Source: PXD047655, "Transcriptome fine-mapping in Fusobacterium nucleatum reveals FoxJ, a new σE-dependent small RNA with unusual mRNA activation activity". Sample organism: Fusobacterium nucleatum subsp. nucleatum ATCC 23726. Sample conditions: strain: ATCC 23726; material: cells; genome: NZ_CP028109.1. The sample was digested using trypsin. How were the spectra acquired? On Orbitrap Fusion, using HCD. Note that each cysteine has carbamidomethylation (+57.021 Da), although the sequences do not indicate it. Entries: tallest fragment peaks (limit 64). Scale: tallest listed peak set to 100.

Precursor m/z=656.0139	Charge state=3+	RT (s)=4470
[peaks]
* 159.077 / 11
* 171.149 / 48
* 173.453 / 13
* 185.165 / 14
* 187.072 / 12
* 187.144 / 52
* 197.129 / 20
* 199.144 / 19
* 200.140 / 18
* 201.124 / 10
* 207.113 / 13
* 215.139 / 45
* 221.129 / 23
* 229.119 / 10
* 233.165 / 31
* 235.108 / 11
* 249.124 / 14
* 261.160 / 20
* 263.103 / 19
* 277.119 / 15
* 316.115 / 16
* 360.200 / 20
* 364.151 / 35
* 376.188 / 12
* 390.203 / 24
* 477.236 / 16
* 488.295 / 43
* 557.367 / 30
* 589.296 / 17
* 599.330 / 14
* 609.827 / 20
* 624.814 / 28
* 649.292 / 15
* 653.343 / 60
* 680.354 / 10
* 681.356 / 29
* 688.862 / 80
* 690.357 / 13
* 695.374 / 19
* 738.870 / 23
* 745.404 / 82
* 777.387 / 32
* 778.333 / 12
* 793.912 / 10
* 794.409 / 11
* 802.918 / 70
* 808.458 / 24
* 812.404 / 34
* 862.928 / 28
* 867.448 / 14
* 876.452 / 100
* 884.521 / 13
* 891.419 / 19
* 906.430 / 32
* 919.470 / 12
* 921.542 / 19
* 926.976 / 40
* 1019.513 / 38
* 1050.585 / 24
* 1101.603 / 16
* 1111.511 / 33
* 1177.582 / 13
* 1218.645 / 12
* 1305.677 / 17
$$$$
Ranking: no peptide assigned
Measured neutral mass: 1965.020 Da